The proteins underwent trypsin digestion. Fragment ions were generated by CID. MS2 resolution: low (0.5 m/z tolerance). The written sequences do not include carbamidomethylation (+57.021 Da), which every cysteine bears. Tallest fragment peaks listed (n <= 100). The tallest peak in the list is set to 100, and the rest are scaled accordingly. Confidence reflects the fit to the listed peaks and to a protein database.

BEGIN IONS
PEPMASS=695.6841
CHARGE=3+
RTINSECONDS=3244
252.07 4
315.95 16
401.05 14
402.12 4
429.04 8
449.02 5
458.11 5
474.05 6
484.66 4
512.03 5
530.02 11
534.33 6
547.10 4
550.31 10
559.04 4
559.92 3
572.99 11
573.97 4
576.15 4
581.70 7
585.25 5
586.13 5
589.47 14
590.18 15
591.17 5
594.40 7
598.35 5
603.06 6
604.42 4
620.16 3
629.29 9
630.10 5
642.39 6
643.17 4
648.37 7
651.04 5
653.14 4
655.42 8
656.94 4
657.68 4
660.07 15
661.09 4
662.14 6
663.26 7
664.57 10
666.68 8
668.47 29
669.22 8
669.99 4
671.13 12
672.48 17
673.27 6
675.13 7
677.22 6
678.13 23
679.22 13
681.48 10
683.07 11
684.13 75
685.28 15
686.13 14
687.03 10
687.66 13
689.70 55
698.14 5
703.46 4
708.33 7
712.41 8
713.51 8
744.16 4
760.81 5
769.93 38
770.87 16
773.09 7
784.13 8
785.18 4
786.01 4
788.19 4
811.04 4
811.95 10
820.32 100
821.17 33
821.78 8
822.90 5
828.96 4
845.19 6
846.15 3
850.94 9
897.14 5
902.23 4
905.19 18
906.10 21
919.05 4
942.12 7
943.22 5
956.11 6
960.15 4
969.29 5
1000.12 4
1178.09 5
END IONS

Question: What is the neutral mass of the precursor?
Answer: Result 2084.030 Da; calc: (m/z − 1.00728) × 3.

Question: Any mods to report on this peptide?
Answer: Yes, namely oxidation on M2.

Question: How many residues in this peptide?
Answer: A total of 20 residues.

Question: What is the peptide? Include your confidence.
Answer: QM[+15.9949]GLTDQDIVALSGGHTLGR (0.99)

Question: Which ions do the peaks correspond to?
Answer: 534.33 -> y_11^2+ | 550.31 -> b_10-H2O^2+ | 648.37 -> y_13^2+ | 662.14 -> b_6 | 689.70 -> parent-H2O^3+ | 712.41 -> y_14^2+ | 769.93 -> y_15^2+ | 820.32 -> b_16^2+ or y_16^2+ | 905.19 -> b_8 or y_18^2+